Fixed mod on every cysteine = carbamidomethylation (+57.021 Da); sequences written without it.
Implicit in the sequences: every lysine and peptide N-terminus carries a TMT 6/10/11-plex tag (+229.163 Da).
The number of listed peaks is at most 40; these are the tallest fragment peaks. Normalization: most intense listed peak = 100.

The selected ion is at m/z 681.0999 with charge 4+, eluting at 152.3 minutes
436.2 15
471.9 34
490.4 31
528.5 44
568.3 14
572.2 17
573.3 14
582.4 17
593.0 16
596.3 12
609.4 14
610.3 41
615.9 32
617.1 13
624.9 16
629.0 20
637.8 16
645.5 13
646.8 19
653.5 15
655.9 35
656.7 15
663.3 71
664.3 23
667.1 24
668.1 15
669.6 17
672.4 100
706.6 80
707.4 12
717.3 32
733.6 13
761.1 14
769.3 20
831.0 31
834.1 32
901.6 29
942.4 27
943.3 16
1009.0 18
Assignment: NNNIDAAIENIENM[Oxidation]LTSENK
Estimated confidence: fairly high, 90%
Molecular formula: C107[13C]8H191N29[15N]2O42S; Theoretical neutral mass: 2720.3693 Da; Precursor error: +0.4 ppm; Matched intensity: 28%; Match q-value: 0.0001; Protein: Leucine-rich PPR motif-containing protein, mitochondrial (LRPPRC, P42704); Position in protein: 1190-1209; Observed mass: 2720.370 Da; Order taken from the database: N1-N3, I4-A7, N10-I11, E12-M14, L15-E18, N19-K20
Annotated peaks:
490.4  y2
572.2  b3
655.9  y9++
706.6  b11++ or y4
769.3  y11++
834.1  y12++
901.6  b14++
942.4  b7
943.3  b7 13C

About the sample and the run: The sample comes from Homo sapiens. Recorded for this sample: fraction: 5. The protein sample was treated with trypsin for digestion. Mass spectrometer Orbitrap Fusion Lumos, fragmentation CID. Low-resolution MS/MS; allow 0.5 m/z on fragment masses.